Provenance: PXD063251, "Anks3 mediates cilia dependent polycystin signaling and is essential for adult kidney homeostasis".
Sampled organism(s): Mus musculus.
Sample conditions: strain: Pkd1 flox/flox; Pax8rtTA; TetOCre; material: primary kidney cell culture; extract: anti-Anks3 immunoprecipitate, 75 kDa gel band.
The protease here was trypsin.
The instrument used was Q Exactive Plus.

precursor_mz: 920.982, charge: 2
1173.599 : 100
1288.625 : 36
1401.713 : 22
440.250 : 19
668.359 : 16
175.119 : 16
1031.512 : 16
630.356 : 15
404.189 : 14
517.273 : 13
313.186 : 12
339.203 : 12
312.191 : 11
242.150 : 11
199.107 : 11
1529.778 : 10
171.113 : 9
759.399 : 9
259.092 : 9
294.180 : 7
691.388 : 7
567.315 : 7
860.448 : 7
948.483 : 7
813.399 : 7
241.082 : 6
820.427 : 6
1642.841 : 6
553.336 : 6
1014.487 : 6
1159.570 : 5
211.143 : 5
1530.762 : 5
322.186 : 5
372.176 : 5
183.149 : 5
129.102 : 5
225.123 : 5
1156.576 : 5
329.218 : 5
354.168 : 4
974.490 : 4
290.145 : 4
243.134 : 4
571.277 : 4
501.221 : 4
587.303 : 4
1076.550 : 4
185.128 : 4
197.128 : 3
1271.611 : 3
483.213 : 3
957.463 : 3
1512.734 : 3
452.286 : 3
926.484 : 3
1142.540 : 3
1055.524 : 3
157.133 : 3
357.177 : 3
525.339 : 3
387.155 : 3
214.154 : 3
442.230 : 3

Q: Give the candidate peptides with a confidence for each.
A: TPLQLDPQQEQQLFR
Est. probability: 99%

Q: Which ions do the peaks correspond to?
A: 171.11 is a2, 175.12 is y1, 183.15 is PL-28 internal, 199.11 is b2, 211.14 is PL internal, 214.15 is LQ-28 internal, 242.15 is LQ internal, 294.18 is b3-18, 312.19 is b3, 322.19 is y2, 339.20 is PLQ internal, 357.18 is QLD internal, 440.25 is b4, 452.29 is PLQL internal, 517.27 is QQLF internal, 525.34 is a5, 553.34 is b5, 567.32 is PLQLD internal, 587.30 is y9^2, 668.36 is b6, 691.39 is y5, 820.43 is y6, 948.48 is y7, 1076.55 is y8, 1156.58 is y9-17, 1173.60 is y9, 1271.61 is y10-17, 1288.63 is y10, 1401.71 is y11, 1512.73 is y12-17, 1529.78 is y12, 1642.84 is y13